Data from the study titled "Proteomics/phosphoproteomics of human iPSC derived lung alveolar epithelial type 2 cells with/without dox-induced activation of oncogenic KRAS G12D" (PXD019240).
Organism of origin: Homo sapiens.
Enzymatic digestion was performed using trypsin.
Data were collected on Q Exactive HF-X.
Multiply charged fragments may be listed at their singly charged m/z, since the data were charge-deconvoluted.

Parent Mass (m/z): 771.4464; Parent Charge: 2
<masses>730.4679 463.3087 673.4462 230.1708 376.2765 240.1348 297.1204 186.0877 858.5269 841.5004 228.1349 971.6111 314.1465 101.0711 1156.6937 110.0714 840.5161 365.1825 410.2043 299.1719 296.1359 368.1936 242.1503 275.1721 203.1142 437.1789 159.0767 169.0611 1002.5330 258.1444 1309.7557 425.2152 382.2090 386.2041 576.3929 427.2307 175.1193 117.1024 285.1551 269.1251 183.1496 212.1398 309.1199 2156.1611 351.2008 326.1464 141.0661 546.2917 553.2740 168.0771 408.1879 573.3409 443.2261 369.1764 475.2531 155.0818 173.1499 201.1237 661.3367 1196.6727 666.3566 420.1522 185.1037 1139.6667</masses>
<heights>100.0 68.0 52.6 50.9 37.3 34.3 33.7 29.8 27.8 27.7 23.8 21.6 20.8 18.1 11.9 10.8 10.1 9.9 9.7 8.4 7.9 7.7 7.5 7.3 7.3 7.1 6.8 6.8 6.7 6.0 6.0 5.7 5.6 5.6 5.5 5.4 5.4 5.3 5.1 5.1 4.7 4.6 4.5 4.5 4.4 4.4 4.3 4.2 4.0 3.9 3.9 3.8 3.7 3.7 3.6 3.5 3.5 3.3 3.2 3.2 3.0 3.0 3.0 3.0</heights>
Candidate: GTVQGQLQGPISK[TMT6plex]
Est. probability: 99%
Modifications: a TMT 6/10/11-plex tag on K13; Theoretical neutral mass: 1540.8776 Da; Bonds covered: 11 of 12; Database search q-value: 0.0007; Neutral mass: 1540.878 Da
Fragment assignments: 376.2765 -> y1, 463.3087 -> y2, 576.3929 -> y3, 673.4462 -> y4, 730.4679 -> y5, 858.5269 -> y6, 971.6111 -> y7, 1156.6937 -> y9, 159.0767 -> b2, 258.1444 -> b3, 386.2041 -> b4, 443.2261 -> b5, 840.5161 -> y6-H2O, 841.5004 -> y6-NH3, 1139.6667 -> y9-NH3, 141.0661 -> b2-H2O, 240.1348 -> b3-H2O, 368.1936 -> b4-H2O, 369.1764 -> b4-NH3, 425.2152 -> b5-H2O, 553.2740 -> b6-H2O, 666.3566 -> b7-H2O, 155.0818 -> int(GP), 186.0877 -> int(QG), 201.1237 -> int(TV), 228.1349 -> int(VQ), 242.1503 -> int(QL), 285.1551 -> int(VQG), 299.1719 -> int(GQL), 314.1465 -> int(QGQ), 427.2307 -> int(QGQL), 101.0711 -> Imm-Q, 230.1708 -> whole tag